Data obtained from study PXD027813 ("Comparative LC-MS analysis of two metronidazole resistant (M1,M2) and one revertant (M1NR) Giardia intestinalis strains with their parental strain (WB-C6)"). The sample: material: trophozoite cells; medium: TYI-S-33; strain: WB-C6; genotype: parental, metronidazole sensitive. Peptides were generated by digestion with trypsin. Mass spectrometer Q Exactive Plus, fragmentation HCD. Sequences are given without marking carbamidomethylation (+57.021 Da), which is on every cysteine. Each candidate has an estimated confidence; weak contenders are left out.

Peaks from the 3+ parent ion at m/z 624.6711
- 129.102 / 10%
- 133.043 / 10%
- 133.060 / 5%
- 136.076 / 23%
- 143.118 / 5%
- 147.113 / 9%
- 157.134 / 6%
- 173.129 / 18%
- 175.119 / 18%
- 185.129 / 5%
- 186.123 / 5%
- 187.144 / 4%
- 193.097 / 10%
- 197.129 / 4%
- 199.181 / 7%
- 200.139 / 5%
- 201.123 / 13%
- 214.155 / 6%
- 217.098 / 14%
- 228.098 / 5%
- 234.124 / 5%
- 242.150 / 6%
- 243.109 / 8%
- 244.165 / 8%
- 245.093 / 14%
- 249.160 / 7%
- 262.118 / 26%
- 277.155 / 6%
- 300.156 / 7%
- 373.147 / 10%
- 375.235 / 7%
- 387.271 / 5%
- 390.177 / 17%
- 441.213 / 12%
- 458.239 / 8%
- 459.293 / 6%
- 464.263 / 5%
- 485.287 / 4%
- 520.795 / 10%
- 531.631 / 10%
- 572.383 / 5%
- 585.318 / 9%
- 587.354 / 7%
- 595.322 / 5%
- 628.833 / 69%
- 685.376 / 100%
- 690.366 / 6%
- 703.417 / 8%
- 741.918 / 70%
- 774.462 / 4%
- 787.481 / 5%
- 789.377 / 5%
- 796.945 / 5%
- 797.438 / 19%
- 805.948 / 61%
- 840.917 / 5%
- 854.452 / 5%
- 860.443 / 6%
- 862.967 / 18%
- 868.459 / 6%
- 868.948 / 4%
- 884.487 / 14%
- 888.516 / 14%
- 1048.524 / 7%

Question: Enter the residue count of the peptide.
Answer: Peptide length = 16 residues.

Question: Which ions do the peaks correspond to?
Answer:
175.119 y1
387.271 y3
587.354 y5
884.487 y8
520.795 y9²⁺
585.318 y10²⁺
628.833 y11²⁺
685.376 y12²⁺
741.918 y13²⁺
805.948 y14²⁺
862.967 y15²⁺
262.118 b2
390.177 b3
796.945 y14-H2O²⁺
797.438 y14-NH3²⁺
854.452 y15-NH3²⁺
245.093 b2-NH3
373.147 b3-NH3
234.124 a2
173.129 internal LS-CO
201.123 internal LS
214.155 internal QL-CO
242.150 internal QL
243.109 internal NQ
300.156 internal AEV

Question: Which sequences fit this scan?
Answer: FNQLLSERPAEAEVLR (prob. 0.99)

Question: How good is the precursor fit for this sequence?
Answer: Calculation gives m/z 624.6706, hence an error of +0.7 ppm.

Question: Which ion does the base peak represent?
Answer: m/z 685.376 is labelled y12²⁺, which refers to the last 12 residues (LSERPAEAEVLR), charge 2+.

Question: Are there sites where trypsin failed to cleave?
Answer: No missed sites.